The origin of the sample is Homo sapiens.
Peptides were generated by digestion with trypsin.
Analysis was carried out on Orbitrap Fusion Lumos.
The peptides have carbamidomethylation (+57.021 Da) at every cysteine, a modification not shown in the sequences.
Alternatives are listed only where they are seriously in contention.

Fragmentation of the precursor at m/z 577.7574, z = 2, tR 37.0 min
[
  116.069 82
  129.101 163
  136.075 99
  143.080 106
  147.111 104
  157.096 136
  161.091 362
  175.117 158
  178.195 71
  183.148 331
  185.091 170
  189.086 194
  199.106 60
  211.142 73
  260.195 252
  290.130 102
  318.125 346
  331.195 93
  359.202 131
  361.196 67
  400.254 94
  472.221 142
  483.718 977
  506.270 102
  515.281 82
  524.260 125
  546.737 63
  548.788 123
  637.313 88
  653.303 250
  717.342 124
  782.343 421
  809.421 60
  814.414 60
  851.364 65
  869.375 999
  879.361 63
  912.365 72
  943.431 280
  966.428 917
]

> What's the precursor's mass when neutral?
The calculation (m/z − 1.00728) × 2 returns 1153.500 Da.

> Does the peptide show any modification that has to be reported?
No, nothing to report.

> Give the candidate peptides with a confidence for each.
TSPSEEYWR
Certainty: 0.99
Next best: nothing close

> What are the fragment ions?
Y immonium = 136.08; int SP-CO = 157.10; a2 = 161.09; y1 = 175.12; int SP = 185.09; b2 = 189.09; y2 = 361.20; y7(2+) = 483.72; y3 = 524.26; y4 = 653.30; y5 = 782.34; y6-H2O = 851.36; y6 = 869.38; y7 = 966.43
Probably co-isolated: ENDCMFPSR (2+), giving y3 = 359.20; y4 = 506.27; y5 = 637.31; y7 = 912.37